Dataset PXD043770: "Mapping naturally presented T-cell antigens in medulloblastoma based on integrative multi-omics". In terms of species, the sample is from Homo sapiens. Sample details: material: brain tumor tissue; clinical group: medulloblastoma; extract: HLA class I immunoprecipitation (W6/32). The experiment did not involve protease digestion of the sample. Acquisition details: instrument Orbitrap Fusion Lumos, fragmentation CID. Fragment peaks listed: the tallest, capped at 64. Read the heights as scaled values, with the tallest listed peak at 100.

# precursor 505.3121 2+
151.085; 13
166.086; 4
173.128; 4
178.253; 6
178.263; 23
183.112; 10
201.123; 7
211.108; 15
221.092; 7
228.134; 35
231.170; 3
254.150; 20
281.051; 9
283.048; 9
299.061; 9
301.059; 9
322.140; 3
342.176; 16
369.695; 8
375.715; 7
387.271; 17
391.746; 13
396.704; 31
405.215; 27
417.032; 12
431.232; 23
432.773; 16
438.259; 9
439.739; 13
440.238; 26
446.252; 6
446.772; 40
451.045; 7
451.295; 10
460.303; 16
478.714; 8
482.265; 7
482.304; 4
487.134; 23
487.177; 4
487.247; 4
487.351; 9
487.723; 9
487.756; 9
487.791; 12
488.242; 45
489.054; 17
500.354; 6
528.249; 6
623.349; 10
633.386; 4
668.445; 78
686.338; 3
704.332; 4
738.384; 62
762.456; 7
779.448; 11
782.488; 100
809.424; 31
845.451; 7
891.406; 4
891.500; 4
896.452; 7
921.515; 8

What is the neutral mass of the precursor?
Applying (m/z − 1.00728) × 2 yields 1008.610 Da.

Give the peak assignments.
231.170 is y2 +LV, 387.271 is y3 +R, 500.354 is y4 +L, 668.445 is y6 +PA, 782.488 is y7 +N, 391.746 is y7^2, 228.134 is b2 +VQ, 342.176 is b3 +N, 623.349 is b6 +PAL, 779.448 is b7 +R, 446.772 is b8^2 +L, 211.108 is b2-17, 438.259 is b8-17^2

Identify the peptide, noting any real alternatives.
VQNPALRLV
P(correct): 99%